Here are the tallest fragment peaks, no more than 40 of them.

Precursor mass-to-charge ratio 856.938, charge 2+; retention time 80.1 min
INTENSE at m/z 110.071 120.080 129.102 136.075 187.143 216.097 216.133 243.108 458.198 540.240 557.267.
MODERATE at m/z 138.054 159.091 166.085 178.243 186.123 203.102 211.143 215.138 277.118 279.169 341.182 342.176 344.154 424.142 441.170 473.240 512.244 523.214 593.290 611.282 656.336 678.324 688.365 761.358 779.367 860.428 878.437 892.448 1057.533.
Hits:
  TNQNVVWSKFETIF (confident)
Formula: C80H117N19O23
Theoretical neutral mass: 1711.8570 Da
Bond coverage: 8 of 13
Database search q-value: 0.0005
From protein: Adenosine deaminase 2 (ADA2, Q9NZK5)
Order taken from the database: T1-N2, W7-K9, F10-T12
Interpreted peaks: 120.080 -> immonium F; 557.267 -> b5; 216.097 -> b2; 540.240 -> b5-NH3; 458.198 -> b4; 159.091 -> immonium W; 344.154 -> b3; 441.170 -> b4-NH3; 656.336 -> b6; 166.085 -> y1; 1057.533 -> b9; 342.176 -> int(QNV); 279.169 -> y2

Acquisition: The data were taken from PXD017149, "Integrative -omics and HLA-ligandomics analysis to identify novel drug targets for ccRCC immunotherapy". The analysed material came from Homo sapiens. Conditions of this sample: material: tumor tissue; clinical group: clear cell renal cell carcinoma; extract: HLA class II peptides (Tü39 and L243 immunoprecipitation). No protease was used to prepare these peptides. Acquisition: HCD on LTQ Orbitrap.